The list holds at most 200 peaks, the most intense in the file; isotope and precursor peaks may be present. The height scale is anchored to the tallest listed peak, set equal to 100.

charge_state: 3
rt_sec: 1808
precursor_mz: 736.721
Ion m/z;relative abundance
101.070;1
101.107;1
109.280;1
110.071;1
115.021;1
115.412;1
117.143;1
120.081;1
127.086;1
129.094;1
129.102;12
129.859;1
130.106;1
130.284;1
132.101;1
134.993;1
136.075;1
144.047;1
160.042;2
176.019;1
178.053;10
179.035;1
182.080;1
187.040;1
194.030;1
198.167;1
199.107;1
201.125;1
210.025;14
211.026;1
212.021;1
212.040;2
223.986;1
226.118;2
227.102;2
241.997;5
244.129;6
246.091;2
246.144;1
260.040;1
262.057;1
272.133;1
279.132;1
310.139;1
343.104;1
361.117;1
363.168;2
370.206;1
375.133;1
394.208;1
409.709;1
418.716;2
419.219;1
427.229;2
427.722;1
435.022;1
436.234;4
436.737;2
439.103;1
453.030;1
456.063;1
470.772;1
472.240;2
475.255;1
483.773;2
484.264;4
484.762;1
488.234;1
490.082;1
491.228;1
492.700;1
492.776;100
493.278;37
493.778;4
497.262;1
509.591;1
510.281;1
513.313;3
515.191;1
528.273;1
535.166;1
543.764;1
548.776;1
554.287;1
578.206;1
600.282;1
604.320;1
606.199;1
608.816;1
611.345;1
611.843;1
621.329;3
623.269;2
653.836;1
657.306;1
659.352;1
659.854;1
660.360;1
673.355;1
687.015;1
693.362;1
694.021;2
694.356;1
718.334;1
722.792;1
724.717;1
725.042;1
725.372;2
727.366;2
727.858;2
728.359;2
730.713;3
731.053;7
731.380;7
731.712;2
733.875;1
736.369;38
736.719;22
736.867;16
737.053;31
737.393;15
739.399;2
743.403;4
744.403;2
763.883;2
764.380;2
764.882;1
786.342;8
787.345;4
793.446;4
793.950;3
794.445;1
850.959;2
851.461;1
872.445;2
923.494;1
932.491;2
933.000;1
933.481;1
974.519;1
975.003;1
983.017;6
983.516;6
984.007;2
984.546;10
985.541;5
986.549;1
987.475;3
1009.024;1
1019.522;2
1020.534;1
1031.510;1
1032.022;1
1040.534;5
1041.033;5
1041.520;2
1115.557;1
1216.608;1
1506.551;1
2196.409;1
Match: KDTYN[Deamidated]KLKTKDEPQRETL - 90%
Modifications: deamidation on N5
Calculated monoisotopic mass: 2207.1434 Da
Protein match: CD9 antigen (CD9, P21926)
Protein's organism: Homo sapiens
Explained peaks: 101.070 = imm Q; 101.107 = a1+; 132.101 = y1+; 136.075 = imm Y; 226.118 = b2-H2O+; 227.102 = b2-NH3+; 244.129 = b2+; 427.722 = y7-H2O++; 608.816 = y10++; 611.345 = b10++; 623.269 = b5+; 694.021 = y17+++; 694.356 = y17+++ 13C; 730.713 = prec-H2O+++; 731.053 = prec-H2O+++ 13C; 736.719 = prec+++; 737.053 = prec+++ 13C; 737.393 = prec+++ 13C2; 743.403 = y6+; 744.403 = y6+ 13C; 793.446 = y13++; 793.950 = y13++ 13C; 794.445 = y13++ 13C2; 850.959 = y14++; 851.461 = y14++ 13C; 872.445 = y7+; 923.494 = y15-H2O++; 932.491 = y15++; 933.000 = y15++ 13C; 983.017 = y16++; 983.516 = y16++ 13C; 987.475 = y8+; 1040.534 = y17++; 1041.033 = y17++ 13C; 1115.557 = y9+; 1216.608 = y10+

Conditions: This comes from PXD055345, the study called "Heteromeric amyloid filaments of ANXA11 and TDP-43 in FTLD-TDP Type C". This one is from Homo sapiens. Conditions of this sample: material: prefrontal cortex, sarkosyl-insoluble filament extract; clinical group: FTLD-TDP type C; extract: sarkosyl-insoluble, chymotrypsin digest; fraction: 1. Proteolysis: chymotrypsin. Fragment spectra were generated by HCD and measured on Q Exactive Plus.